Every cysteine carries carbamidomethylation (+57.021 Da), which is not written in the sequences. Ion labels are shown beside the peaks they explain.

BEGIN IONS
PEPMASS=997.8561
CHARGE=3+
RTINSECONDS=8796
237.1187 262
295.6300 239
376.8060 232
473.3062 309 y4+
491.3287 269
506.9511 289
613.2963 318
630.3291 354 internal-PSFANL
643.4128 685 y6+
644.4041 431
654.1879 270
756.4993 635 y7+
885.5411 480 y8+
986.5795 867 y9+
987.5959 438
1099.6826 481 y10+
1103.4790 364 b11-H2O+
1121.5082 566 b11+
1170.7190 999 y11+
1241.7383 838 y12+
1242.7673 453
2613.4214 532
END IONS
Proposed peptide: TTAAACLMTEAPSFANLAALTELGIQVVK
Conf.: good
Theoretical neutral mass: 2990.5457 Da
Matched intensity: 64%
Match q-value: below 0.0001
Neutral mass: 2990.546 Da
Residues the ladder does not order: T1-A11, P12-L17, G24-I25, Q26-K29

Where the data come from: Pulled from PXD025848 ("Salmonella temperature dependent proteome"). The analysed material came from Salmonella enterica subsp. enterica serovar Typhimurium str. 14028S. The sample: strain: 14028s (NCTC 12023); genotype: wild type; material: whole cell lysate; treatment: growth temperature 20 °C; medium: LB medium. Proteolytic enzyme: trypsin. Spectra were acquired on Q Exactive.